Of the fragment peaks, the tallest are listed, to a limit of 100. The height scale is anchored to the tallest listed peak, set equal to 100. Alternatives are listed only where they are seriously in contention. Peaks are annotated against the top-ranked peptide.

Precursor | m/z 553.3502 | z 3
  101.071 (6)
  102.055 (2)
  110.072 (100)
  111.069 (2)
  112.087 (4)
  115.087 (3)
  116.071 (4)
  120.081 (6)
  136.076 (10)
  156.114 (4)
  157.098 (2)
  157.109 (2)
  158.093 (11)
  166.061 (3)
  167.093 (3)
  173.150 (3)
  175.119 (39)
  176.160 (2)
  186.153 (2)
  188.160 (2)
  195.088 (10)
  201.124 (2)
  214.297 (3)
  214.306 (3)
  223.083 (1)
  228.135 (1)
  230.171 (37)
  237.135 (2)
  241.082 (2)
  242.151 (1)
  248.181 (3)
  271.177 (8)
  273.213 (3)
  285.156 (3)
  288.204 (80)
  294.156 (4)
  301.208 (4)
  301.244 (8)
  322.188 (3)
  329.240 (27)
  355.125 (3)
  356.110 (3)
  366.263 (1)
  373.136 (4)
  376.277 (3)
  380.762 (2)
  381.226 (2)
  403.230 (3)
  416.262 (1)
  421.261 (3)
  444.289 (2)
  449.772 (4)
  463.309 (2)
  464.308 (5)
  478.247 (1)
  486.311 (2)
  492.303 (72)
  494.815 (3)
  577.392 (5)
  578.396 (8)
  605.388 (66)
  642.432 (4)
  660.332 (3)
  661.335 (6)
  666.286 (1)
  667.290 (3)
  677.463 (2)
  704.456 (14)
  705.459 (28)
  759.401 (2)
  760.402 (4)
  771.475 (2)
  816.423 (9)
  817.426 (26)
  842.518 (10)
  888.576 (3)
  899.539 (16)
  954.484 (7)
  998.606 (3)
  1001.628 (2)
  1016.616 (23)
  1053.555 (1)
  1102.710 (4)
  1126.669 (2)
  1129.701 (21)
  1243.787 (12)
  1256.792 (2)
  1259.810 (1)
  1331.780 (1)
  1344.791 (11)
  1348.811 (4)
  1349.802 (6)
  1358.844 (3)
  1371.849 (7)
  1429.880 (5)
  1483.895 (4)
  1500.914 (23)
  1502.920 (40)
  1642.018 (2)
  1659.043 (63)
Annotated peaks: 101.071 [Imm-Q] | 102.055 [Imm-E] | 112.087 [Imm-R-NH3] | 157.109 [y1-H2O] | 158.093 [y1-NH3] | 175.119 [y1] | 230.171 [whole tag] | 271.177 [y2-NH3] | 273.213 [a1] | 288.204 [y2] | 301.208 [b1] | 416.262 [y3] | 444.289 [b4++] | 642.432 [y5] | 771.475 [y6] | 899.539 [y7] | 998.606 [b5-H2O] | 1016.616 [b5] | 1129.701 [b6] | 1256.792 [y8]
Sequences that fit: {"(tmt)-ATK(tmt)QELLQLR": "firm"}
Precursor error: -0.3 ppm; Explained intensity: 27%; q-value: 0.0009; Protein match: Cingulin (CGN, Q9P2M7); Protein's organism: Homo sapiens; Precursor neutral mass: 1657.029 Da; Order not shown by the fragments: none

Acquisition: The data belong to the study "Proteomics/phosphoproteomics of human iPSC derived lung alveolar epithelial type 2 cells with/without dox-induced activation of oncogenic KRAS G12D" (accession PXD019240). Sample origin: Homo sapiens. Digestion protease: trypsin. Data were collected on Q Exactive HF-X. Processing: isotope clusters collapsed and converted to charge 1; other peaks left as measured.